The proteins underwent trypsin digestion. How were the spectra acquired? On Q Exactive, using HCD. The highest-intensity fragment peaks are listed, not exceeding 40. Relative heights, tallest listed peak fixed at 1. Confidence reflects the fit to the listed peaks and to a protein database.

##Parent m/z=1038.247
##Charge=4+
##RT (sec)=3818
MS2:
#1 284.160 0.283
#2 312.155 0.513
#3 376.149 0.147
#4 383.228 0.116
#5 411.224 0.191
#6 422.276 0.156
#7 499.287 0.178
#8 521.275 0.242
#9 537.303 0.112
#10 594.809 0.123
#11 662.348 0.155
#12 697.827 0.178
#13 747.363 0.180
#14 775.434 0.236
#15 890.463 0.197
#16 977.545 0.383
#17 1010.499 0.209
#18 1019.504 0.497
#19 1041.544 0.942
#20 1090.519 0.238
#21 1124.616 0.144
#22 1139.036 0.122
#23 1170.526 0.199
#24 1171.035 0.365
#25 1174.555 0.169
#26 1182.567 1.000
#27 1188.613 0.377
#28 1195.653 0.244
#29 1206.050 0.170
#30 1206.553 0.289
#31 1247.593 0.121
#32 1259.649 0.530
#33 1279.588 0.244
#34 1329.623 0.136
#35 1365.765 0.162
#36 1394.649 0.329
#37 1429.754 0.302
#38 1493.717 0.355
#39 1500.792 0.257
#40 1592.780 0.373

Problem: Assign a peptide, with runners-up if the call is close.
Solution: KQLEYLDEYPDVVFAC[Carbamidomethyl]C[Carbamidomethyl]GGGSNFAGIAFPFLM[Oxidation]DKFK, probability 99%

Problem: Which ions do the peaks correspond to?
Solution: 312.155 PDV internal, 376.149 YPD internal, 411.224 PDVV internal, 422.276 y_3+, 499.287 b_4+, 521.275 y_8++, 537.303 y_4+, 594.809 y_9++, 662.348 b_5+, 697.827 b_11++, 747.363 b_12++, 775.434 b_6+, 890.463 b_7+, 977.545 y_8-CH4SO+, 1010.499 y_19++, 1019.504 b_8+, 1041.544 y_8+, 1090.519 y_20++, 1124.616 y_9-CH4SO+, 1170.526 y_21++, 1171.035 y_21++ isotope, 1182.567 b_9+, 1188.613 y_9+, 1195.653 y_10-CH4SO+, 1206.050 y_22++, 1206.553 y_22++ isotope, 1247.593 y_23-CH4SO++, 1259.649 y_10+, 1279.588 y_23++, 1365.765 y_12-CH4SO+, 1394.649 b_11+, 1429.754 y_12+, 1493.717 b_12+, 1500.792 y_13+, 1592.780 b_13+

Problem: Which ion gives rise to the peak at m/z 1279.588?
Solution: m/z 1279.588 represents y_23++, namely the last 23 residues (FACCGGGSNFAGIAFPFLMDKFK), charge 2+.

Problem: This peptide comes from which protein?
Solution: Tryptophan synthase beta chain (trpB, A3DER4, Acetivibrio thermocellus), residues 250 to 285.

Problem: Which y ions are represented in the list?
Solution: y3, y4, y8, y9, y10, y12, y13, y19, y20, y21, y22 and y23.